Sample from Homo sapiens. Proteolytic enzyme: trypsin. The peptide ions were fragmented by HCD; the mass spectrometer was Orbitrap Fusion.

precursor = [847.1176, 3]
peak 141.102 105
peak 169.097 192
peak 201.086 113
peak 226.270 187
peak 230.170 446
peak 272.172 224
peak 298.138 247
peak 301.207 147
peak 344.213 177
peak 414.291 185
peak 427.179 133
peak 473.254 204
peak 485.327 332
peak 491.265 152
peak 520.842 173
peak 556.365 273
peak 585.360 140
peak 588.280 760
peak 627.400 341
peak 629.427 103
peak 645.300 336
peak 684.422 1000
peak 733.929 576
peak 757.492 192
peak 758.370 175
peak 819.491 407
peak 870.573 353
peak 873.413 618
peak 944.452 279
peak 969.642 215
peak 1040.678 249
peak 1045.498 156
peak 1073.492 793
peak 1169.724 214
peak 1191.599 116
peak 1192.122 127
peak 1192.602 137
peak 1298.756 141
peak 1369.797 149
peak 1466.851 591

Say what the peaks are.
y2 +PR (272.172), y3 +K[TMT6plex] (629.427), y4 +Q (757.492), y5 +I (870.573), y6 +V (969.642), y6^2 (485.327), y7 +A (1040.678), y7^2 (520.842), y8 +E (1169.724), y8^2 (585.360), y9 +E (1298.756), y10 +A (1369.797), y11 +P (1466.851), y11^2 (733.929), b1 +[TMT6plex]-N (344.213), b2 +E (473.254), b3 +N[Deamidated] (588.280), b4 +G (645.300), b6 +ID (873.413), b7 +A (944.452), b8 +E (1073.492), a8 (1045.498), int(PA-CO) (141.102), int(PA) (169.097), int(AE) (201.086), int(AEP) (298.138), int(EPAE) (427.179), whole tag (230.170)

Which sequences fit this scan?
[TMT6plex]-NEN[Deamidated]GIDAEPAEEAVIQK[TMT6plex]PR 99%